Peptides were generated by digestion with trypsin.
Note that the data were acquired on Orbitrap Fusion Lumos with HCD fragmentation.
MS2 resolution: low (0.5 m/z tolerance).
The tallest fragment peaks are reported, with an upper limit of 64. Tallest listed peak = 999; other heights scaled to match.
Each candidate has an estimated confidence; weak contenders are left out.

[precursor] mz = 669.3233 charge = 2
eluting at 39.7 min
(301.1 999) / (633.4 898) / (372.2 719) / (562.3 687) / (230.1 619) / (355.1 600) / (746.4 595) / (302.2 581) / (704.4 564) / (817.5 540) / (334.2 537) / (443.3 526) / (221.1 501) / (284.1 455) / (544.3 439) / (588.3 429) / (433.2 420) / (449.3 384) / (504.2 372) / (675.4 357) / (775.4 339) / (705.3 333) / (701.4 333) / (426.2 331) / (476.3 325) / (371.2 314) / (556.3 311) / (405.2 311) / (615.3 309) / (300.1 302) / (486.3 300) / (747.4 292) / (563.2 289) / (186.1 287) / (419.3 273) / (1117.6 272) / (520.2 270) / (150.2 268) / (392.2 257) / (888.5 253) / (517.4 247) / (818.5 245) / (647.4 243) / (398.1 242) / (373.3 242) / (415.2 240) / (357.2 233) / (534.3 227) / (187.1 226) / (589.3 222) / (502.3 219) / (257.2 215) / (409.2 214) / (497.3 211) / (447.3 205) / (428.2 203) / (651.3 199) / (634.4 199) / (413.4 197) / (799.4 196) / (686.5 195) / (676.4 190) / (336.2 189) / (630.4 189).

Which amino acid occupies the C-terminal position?
It is methionine (M).

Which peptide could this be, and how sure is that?
IGYLDLAAANDAM
Assignment confidence: 0.99

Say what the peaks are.
562.3 is b5; 746.4 is b7; 817.5 is b8; 334.2 is b3; 221.1 is y2; 544.3 is b5-H2O; 675.4 is b6; 747.4 is b7 13C; 563.2 is b5 13C; 419.3 is a4; 1117.6 is b11; 888.5 is b9; 818.5 is b8 13C; 647.4 is a6; 534.3 is a5; 447.3 is b4; 799.4 is b8-H2O; 676.4 is b6 13C; 336.2 is y3

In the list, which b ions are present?
b3, b4, b5, b6, b7, b8, b9 and b11.

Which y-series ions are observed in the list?
y2 and y3.

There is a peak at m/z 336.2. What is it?
That peak, m/z 336.2, is y3: the last 3 residues (DAM), charge 1+.

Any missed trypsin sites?
Zero missed sites.